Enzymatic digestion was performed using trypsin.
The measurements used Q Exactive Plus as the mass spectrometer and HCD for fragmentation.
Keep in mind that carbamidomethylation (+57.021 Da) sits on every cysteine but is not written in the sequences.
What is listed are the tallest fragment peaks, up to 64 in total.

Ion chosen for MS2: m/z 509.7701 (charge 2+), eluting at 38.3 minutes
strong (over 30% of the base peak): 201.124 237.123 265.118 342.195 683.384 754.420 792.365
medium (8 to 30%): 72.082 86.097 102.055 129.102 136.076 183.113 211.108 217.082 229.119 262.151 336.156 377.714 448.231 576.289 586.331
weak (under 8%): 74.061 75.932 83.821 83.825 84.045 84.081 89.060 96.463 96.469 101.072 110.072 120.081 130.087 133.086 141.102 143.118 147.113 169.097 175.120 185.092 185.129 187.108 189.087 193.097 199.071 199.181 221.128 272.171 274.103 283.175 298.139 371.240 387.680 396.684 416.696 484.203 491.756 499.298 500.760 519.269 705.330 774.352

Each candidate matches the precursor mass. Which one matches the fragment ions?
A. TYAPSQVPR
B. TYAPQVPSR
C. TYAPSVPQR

Answer: A
Matching the b and y ions to the spectrum gives 11 for A, 9 for B and 9 for C.

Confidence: 0.99
Fragment ions: 72.082: imm(V), 74.061: a1, 84.045: imm(Q-NH3), 101.072: imm(Q), 136.076: imm(Y), 141.102: int. AP-CO, 169.097: int. AP, 175.120: y1, 185.092: int. PS, 237.123: a2, 265.118: b2, 272.171: y2, 336.156: b3, 342.195: y6^2, 371.240: y3, 377.714: y7^2, 499.298: y4, 500.760: precursor-H2O^2, 586.331: y5, 683.384: y6, 754.420: y7
Another precursor seems to contribute: EVSEGAWSR/2 at m/z 510.74, with 229.119: b2, 262.151: y2, 448.231: y3, 519.269: y4, 576.289: y5, 705.330: y6, 792.365: y7